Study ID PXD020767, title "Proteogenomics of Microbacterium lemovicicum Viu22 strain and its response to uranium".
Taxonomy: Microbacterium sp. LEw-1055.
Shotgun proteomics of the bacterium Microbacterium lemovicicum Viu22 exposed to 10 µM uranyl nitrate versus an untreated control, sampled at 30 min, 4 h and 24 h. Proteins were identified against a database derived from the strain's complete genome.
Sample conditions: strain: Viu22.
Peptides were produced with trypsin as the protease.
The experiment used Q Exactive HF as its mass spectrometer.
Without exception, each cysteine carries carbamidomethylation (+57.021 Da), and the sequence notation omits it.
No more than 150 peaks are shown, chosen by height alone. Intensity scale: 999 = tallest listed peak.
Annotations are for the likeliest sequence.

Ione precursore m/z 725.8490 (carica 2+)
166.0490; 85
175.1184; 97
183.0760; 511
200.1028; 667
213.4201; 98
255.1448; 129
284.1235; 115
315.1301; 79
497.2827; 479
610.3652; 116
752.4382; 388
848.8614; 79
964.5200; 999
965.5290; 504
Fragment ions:
175.12: y1
497.28: y4
610.37: y5
752.44: y7
964.52: y9
200.10: b2
315.13: b3
255.14: y2-NH3
183.08: b2-NH3
284.12: internal-PDA
965.53: y9 M+1
Candidate: AQDGDPDAALPQPR 99%
Elemental formula: C60H95N19O23
Calculated monoisotopic mass: 1449.6848 Da
Mass error: -0.9 ppm
Share of listed intensity explained: 94%
Bond coverage: 7 of 13
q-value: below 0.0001
Precursor neutral mass: 1449.683 Da
Residues whose order the peaks leave open: A1-Q2, G4-D5, P6-D7, P11-P13